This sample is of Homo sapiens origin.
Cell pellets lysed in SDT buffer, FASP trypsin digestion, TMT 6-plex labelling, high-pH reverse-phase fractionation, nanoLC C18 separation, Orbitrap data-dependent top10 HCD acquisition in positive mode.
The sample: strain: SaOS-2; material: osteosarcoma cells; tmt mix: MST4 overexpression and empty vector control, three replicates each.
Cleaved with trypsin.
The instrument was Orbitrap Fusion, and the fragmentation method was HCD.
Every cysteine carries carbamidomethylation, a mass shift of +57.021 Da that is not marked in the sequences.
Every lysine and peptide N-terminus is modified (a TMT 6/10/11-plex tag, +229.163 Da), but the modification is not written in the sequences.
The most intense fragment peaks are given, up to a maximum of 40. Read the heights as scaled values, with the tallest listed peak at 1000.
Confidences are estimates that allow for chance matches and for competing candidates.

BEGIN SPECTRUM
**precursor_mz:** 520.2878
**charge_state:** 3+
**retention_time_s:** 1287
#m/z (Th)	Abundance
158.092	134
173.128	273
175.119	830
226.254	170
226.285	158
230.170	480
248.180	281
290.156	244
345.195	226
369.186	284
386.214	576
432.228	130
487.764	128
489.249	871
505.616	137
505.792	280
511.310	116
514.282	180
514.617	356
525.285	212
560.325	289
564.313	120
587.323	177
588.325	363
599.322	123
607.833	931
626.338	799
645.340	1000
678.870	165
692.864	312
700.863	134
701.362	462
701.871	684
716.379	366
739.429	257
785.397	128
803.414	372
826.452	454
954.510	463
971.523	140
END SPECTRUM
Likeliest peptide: DSGVGASLTRPNR, near certain, 99%
Elemental formula: C61[13C]4H112N21[15N]O22
Monoisotopic mass: 1557.8426 Da
Precursor mass error: -0.7 ppm
Bond coverage: 9 of 12
Source protein: StAR-related lipid transfer protein 13 (STARD13, Q9Y3M8)
Residues: 571-583
Protein's organism: Homo sapiens
Neutral mass: 1557.842 Da
Residues the ladder does not order: L8-R10, P11-N12
Peak identities: 175.119 (y1); 386.214 (y3); 971.523 (y9); 564.313 (y11²⁺); 607.833 (y12²⁺); 345.195 (b1); 432.228 (b2); 489.249 (b3); 588.325 (b4); 645.340 (b5); 716.379 (b6); 803.414 (b7); 587.323 (b10²⁺); 692.864 (b12²⁺); 158.092 (y1-NH3); 369.186 (y3-NH3); 525.285 (y4-NH3); 626.338 (y5-NH3); 739.429 (y6-NH3); 826.452 (y7-NH3); 954.510 (y9-NH3); 599.322 (y12-NH3²⁺); 785.397 (b7-H2O); 560.325 (a4); 514.282 (prec-H2O³⁺); 514.617 (prec-NH3³⁺); 230.170 (tag ion)